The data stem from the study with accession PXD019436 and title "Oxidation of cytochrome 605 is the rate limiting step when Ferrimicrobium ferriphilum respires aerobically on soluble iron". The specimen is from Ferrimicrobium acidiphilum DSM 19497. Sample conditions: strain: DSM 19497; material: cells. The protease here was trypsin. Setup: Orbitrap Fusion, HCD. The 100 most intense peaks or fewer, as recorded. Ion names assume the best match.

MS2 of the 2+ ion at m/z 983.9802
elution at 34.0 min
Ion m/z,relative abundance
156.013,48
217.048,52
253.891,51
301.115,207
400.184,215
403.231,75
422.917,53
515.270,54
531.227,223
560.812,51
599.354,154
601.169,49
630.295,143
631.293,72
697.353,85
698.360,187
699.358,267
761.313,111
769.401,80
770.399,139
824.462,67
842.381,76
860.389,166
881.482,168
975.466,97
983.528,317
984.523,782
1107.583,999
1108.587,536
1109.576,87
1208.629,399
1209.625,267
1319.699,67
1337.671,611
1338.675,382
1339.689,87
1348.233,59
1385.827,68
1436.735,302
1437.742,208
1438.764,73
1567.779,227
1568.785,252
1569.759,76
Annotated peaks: y3 +EVR = 403.231; y5 +PV = 599.354; y7 +PQ = 824.462; y8 +G = 881.482; y10 +PE = 1107.583; y11 +T = 1208.629; y12 +E = 1337.671; y13 +V = 1436.735; y14 +M = 1567.779; b4 = 301.115; b5 +V = 400.184; b6 +M = 531.227; b7 +V = 630.295; b9 +ET = 860.389; b9-H2O = 842.381; prec-NH3(2+) = 975.466; b7 13C = 631.293; y10 13C = 1108.587; y11 13C = 1209.625; y12 13C = 1338.675; y12 13C2 = 1339.689; y13 13C = 1437.742; y14 13C = 1568.785
Candidates:
1. DGGAVMVETPEGPQPVEVR: 0.99
PTMs: none | Error: -0.4 ppm | From protein: Uncharacterized protein (FEAC_01460, A0A0D8FYK0) | Residues: 36-54 | Measured neutral mass: 1965.946 Da | Termini: one end was not made by the enzyme | Order not fixed by the main ion series: D1-A4, P10-E11, P13-Q14, P15-V16, E17-R19